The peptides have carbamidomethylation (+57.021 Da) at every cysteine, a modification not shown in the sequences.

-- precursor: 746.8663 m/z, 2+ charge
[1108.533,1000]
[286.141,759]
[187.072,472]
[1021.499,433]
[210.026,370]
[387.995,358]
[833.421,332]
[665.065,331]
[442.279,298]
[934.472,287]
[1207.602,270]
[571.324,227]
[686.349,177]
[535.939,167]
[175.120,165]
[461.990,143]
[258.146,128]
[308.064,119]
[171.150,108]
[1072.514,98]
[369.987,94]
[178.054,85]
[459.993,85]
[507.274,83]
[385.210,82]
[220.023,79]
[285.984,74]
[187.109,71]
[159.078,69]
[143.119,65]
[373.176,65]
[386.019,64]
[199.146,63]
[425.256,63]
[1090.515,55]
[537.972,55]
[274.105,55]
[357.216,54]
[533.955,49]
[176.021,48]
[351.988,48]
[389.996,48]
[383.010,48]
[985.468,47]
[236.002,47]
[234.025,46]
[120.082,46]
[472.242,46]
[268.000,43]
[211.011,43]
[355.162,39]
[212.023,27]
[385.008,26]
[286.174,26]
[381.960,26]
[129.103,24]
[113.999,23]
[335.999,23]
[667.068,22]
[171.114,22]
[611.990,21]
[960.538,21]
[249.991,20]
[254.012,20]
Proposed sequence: GEVVSSTFDEPAVR
Match probability: 99%
Also possible: none
PTMs: none | Formula: C64H101N17O24 | Matched intensity: 63% | Cleavages seen: 10 of 13 | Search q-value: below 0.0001 | Order not fixed by the main ion series: G1-E2, P11-V13
Annotation:
- y_1+, 175.120
- y_4+, 442.279
- y_5+, 571.324
- y_6+, 686.349
- y_7+, 833.421
- y_8+, 934.472
- y_9+, 1021.499
- y_10+, 1108.533
- y_11+, 1207.602
- b_2+, 187.072
- b_3+, 286.141
- b_4+, 385.210
- b_5+, 472.242
- y_4-NH3+, 425.256
- y_10-H2O+, 1090.515
- a_2+, 159.078
- a_3+, 258.146
- a_4+, 357.216
- internal-AV-CO, 143.119
- internal-AV, 171.114
- internal-VV-CO, 171.150
- internal-VS, 187.109
- internal-VV, 199.146
- imm(F), 120.082

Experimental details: The digest was prepared with trypsin. The mass spectrometer was Q Exactive.